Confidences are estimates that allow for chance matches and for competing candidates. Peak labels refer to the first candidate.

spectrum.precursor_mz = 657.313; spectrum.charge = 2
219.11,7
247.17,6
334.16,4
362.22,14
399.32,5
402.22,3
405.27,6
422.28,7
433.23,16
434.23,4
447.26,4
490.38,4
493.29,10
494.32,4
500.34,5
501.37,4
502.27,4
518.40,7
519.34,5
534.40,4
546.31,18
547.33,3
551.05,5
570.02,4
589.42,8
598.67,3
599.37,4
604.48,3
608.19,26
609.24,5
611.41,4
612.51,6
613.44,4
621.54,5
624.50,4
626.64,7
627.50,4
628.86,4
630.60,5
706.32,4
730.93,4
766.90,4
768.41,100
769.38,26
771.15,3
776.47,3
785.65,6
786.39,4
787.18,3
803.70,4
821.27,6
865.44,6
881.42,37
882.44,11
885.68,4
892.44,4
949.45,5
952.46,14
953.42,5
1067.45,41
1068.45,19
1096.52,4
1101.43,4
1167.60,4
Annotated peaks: 422.28 = y4; 493.29 = y5 +A; 768.41 = y7 +C(+57.02)D; 881.42 = y8 +I; 952.46 = y9 +A; 1067.45 = y10 +D; 247.17 = b2 +VF; 362.22 = b3 +D; 433.23 = b4 +A; 546.31 = b5 +I; 706.32 = b6 +C(+57.02); 821.27 = b7 +D; 892.44 = b8 +A; 949.45 = b9 +G; 1096.52 = b10 +F; 1167.60 = b11 +A; 219.11 = a2; 334.16 = a3; 518.40 = a5; 608.19 = y6 or y11 2+; 434.23 = b4 M+1; 494.32 = y5 M+1; 547.33 = b5 M+1; 769.38 = y7 M+1; 882.44 = y8 M+1; 953.42 = y9 M+1; 1068.45 = y10 M+1
Possible sequences:
- VFDAIC(+57.02)DAGFAK - 99%
Modifications: carbamidomethylation on C6
Elemental formula: C59H88N14O18S
Intensity explained: 71%
Cleavages seen: 10 of 11
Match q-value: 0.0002
Source protein: Dolichol-phosphate mannosyltransferase subunit 1 (TCDM_01225, V5C000)
Position in protein: 25-36
Protein's organism: Trypanosoma cruzi
Precursor neutral mass: 1312.611 Da

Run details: Sample species: Trypanosoma cruzi Dm28c. Conditions of this sample: strain: Dm28c; genotype: wild type. The protease used was trypsin. Instrument | LTQ Orbitrap XL ETD. Expect fragment mass errors of up to 0.5 m/z.